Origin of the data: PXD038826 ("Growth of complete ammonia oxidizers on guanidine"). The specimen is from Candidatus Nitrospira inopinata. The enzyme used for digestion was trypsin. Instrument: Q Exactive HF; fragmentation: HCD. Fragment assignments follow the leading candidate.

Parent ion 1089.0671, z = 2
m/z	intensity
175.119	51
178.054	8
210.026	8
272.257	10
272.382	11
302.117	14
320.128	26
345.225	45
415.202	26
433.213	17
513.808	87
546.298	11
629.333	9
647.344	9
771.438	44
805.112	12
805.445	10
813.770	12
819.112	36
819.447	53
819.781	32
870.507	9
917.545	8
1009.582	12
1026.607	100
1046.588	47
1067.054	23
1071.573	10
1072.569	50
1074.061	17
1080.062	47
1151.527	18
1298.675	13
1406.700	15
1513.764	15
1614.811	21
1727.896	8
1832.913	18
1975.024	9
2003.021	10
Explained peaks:
y1: 175.119
b3-H2O: 302.117
b3: 320.128
y3: 345.225
b4-H2O: 415.202
b4: 433.213
b5: 546.298
b6-H2O: 629.333
b6: 647.344
y7: 771.438
y9-NH3: 1009.582
y9: 1026.607
prec-H2O^2: 1080.062
b11: 1151.527
y12-NH3: 1298.675
b13: 1406.700
y14-NH3: 1513.764
y15-NH3: 1614.811
y16-NH3: 1727.896
b17: 1832.913
a19: 1975.024
b19: 2003.021
Likeliest peptide: SMTLLTSQSSDVRPLSEGIR
Probability correct: 90%
Molecular formula: C90H157N27O33S; Precursor mass error: +1.8 ppm; Matched intensity: 55%; Source protein: Probable cytosol aminopeptidase (pepA, A0A0S4KS88); Precursor neutral mass: 2176.120 Da; Order not shown by the fragments: S1-T3, S7-D11, V12-R13, P14-E17, G18-I19